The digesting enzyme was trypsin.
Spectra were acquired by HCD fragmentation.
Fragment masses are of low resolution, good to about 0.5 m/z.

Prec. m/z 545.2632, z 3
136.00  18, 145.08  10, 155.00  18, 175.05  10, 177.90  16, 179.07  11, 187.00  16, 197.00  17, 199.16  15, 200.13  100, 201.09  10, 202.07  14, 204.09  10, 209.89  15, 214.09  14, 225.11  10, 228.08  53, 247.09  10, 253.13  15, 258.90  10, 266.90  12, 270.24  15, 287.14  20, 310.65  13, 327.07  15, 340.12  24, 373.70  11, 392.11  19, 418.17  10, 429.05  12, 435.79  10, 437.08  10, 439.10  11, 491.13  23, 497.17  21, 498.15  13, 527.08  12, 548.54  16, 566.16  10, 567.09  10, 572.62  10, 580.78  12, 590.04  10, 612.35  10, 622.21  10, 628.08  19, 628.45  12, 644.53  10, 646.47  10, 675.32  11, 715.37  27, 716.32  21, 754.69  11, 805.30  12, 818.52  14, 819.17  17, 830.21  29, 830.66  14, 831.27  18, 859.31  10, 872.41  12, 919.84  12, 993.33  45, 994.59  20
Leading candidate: [Carbamidomethyl]-GLVSGGLYDSHVGC[Carbamidomethyl]R, 70%
Observed mass: 1632.768 Da
Annotation: y1 (175.05); y3 (392.11); y4 (491.13); y5 (628.08); y6 (715.37); y7 (830.21); y8 (993.33); y8^2 (497.17); b2 (228.08); b3 (327.07); b12^2 (622.21); a2 (200.13); immonium Y (136.00)